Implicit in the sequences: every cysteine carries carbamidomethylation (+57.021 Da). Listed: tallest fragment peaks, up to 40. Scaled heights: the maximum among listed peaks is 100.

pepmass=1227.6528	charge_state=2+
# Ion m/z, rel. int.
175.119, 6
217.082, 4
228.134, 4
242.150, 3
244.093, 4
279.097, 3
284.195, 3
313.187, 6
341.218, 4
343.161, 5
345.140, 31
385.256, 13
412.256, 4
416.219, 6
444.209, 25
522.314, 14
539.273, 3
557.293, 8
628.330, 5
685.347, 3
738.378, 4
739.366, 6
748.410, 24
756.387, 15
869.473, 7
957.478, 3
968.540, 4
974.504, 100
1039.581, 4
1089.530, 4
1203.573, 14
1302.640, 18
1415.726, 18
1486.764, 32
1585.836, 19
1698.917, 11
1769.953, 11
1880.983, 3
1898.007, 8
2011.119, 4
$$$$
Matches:
1. TDQVIQALVALVNDPEPEHPLR, firm, 99%
Modified residues: none; Elemental formula: C108H176N30O35; Calculated monoisotopic mass: 2453.2914 Da; Mass error: -0.2 ppm; Bond coverage: 17 of 21; Protein: Ubiquitin-conjugating enzyme E2-18 kDa (LOC118274732, A0A2H1V4K3); Position in protein: 101-122; Organism: Spodoptera frugiperda
Fragment matches: 175.119 [y1] | 385.256 [y3] | 522.314 [y4] | 748.410 [y6] | 974.504 [y8] | 1089.530 [y9] | 1203.573 [y10] | 1302.640 [y11] | 1415.726 [y12] | 1486.764 [y13] | 1585.836 [y14] | 1698.917 [y15] | 1769.953 [y16] | 1898.007 [y17] | 217.082 [b2] | 345.140 [b3] | 444.209 [b4] | 557.293 [b5] | 685.347 [b6] | 756.387 [b7] | 869.473 [b8] | 968.540 [b9] | 1039.581 [b10] | 957.478 [y8-17] | 1880.983 [y17-17] | 738.378 [b7-18] | 739.366 [b7-17] | 228.134 [internal QV] | 242.150 [internal IQ] | 244.093 [internal DQ] | 284.195 [internal ALV] | 313.187 [internal IQA] | 341.218 [internal QVI] | 343.161 [internal DQV] | 412.256 [internal VIQA]

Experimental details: Organisms in this study: Spodoptera frugiperda and Trichoplusia ni. Sample details: strain: Sf21; material: cells; extract: tryptic peptides, high pH reversed-phase prefractionated; method: MaxQuant Andromeda peak list, HCD FTMS. Protease used: trypsin. The peak lists were processed by MaxQuant, which moves fragments of known charge to their 1+ m/z.